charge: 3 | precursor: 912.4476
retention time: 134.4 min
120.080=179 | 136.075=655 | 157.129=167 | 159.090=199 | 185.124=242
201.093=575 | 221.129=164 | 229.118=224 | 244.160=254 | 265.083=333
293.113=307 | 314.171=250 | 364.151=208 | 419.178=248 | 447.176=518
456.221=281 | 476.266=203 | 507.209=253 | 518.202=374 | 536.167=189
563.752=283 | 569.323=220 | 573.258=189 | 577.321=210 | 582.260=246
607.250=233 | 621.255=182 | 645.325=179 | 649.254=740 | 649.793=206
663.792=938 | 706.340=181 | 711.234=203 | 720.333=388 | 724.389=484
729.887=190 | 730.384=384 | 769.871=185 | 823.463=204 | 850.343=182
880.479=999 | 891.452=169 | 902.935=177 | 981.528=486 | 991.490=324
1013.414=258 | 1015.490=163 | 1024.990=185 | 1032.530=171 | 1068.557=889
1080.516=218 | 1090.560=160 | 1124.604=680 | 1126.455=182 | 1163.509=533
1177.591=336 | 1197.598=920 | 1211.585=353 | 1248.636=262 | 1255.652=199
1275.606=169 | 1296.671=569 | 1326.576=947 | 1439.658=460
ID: AEIPWGHDGAEYIVESTGVFTTVEK, probability 0.99
Mass error: +3.0 ppm
Explained intensity: 52%
Bond coverage: 12 of 24
Precursor neutral mass: 2734.321 Da
Termini: one end was not made by the enzyme
Peak assignments:
imm. F 120.080
imm. Y 136.075
imm. W 159.090
VE internal 229.118
EY internal 293.113
b3 314.171
AEY internal 364.151
y4 476.266
b11-H2O++ 573.258
y5 577.321
b11++ 582.260
b12++ 663.792
b13++ 720.333
y6 724.389
b14++ 769.871
y7 823.463
y8 880.479
y9 981.528
y10 1068.557
b11 1163.509
y11 1197.598
y22++ 1211.585
y12 1296.671
b12 1326.576
b13 1439.658

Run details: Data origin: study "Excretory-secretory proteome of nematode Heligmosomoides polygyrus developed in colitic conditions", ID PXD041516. The sample originates from Heligmosomoides polygyrus bakeri. Conditions of this sample: material: excretory-secretory products; time: L4 stage (6 days post infection). Proteins were subjected to digestion with trypsin. Acquired on LTQ Orbitrap Elite.